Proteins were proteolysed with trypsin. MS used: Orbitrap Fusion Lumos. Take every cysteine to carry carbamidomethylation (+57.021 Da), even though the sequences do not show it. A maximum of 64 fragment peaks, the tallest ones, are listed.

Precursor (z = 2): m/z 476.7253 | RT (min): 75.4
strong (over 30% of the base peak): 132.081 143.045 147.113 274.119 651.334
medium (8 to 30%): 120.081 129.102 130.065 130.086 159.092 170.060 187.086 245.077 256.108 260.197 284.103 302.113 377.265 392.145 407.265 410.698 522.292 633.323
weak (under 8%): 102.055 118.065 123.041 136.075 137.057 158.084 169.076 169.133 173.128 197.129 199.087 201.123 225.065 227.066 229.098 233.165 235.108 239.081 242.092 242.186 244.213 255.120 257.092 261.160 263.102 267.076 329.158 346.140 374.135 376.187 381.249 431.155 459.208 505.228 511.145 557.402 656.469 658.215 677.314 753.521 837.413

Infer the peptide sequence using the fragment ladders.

The precursor appears at m/z 476.7253 with charge 2+; its neutral mass is 951.436 Da.

y series, C-terminal residue first, counted from water plus a proton (19.018):
y1 147.113: +128.095 = K
y2 260.197: +113.084 = L/I
y3 407.265: +147.068 = F
y4 522.292: +115.027 = D
y5 651.334: +129.042 = E
y6 837.413: +186.079 = W
From: last y ion; to: whole peptide (MH+); difference: 115.03 = D

b ladder as read from the N-terminus, with a proton (1.007) as the base:
b2 302.113: +301.106 = possibly D + W
b3 431.155: +129.042 = E

The matching peptide is DWEDFLK; 951.434 Da is its calculated mass. Note that the steps do not separate L from I.

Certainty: confident, 99%
Matched peaks: [(102.055, "E immonium"), (120.081, "F immonium"), (129.102, "y(1)-H2O"), (130.086, "y(1)-NH3"), (147.113, "y(1)"), (159.092, "W immonium"), (227.066, "int(ED-H2O)"), (233.165, "int(FL-CO)"), (235.108, "int(DF-CO)"), (242.186, "y(2)-H2O"), (245.077, "int(ED)"), (260.197, "y(2)"), (261.160, "int(FL)"), (263.102, "int(DF)"), (274.119, "a(2)"), (284.103, "b(2)-H2O"), (302.113, "b(2)"), (374.135, "int(EDF-H2O)"), (376.187, "int(DFL)"), (392.145, "int(EDF)"), (407.265, "y(3)"), (410.698, "y(6)-NH3^2"), (431.155, "b(3)"), (505.228, "int(EDFL)"), (522.292, "y(4)"), (633.323, "y(5)-H2O"), (651.334, "y(5)"), (837.413, "y(6)")]